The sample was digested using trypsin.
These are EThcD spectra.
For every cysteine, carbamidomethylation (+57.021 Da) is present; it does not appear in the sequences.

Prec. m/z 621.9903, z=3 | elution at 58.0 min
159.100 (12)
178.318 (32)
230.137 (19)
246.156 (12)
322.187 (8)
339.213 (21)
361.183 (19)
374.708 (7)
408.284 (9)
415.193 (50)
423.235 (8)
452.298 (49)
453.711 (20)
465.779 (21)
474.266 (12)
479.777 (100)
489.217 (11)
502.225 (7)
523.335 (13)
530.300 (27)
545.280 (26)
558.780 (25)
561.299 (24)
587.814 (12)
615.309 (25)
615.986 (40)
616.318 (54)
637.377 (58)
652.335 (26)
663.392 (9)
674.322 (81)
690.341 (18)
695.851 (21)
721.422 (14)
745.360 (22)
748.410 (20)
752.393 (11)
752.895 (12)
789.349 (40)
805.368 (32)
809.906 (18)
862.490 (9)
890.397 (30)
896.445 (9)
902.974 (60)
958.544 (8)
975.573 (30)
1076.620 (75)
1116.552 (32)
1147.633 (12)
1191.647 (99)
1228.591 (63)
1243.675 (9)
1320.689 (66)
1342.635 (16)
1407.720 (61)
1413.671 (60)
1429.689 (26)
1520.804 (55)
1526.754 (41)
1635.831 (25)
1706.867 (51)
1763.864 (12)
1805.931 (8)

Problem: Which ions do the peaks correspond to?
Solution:
y2 +AR	246.156
y3 +D	361.183
y4 +L	474.266
y5 +S	561.299
y6 +E	690.341
y7 +D	805.368
y8(2+) +T	453.711
y10 +PI	1116.552
y10(2+)	558.780
y13 +ANQ	1429.689
z1 +R	159.100
z2 +A	230.137
z5 +SLD	545.280
z6 +E	674.322
z7 +D	789.349
z8 +T	890.397
z11 +QPI	1228.591
z12 +N	1342.635
z13 +A	1413.671
z14 +L	1526.754
b3 +LAH	322.187
b7	748.410
b7(2+)	374.708
b8(2+) +P	423.235
b9 +I	958.544
b9(2+)	479.777
b10(2+) +T	530.300
b11(2+) +D	587.814
b12(2+) +E	652.335
b13(2+) +S	695.851
b14(2+) +L	752.393
b15(2+) +D	809.906
c3 +LAH	339.213
c4 +L	452.298
c5 +A	523.335
c6 +N	637.377
c8 +QP	862.490
c9 +I	975.573
c10 +T	1076.620
c11 +D	1191.647
c12 +E	1320.689
c13 +S	1407.720
c14 +L	1520.804
c15 +D	1635.831
c16 +A	1706.867
p-H2O(3+)	615.986
p-NH3(3+)	616.318
b14(2+) isotope	752.895

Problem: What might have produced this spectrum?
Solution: LAHLANQPITDESLDAR 99%

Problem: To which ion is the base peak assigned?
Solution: For m/z 479.777, the assignment is b9(2+): the first 9 residues (LAHLANQPI), charge 2+.

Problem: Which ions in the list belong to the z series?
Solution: z1, z2, z5, z6, z7, z8, z11, z12, z13 and z14.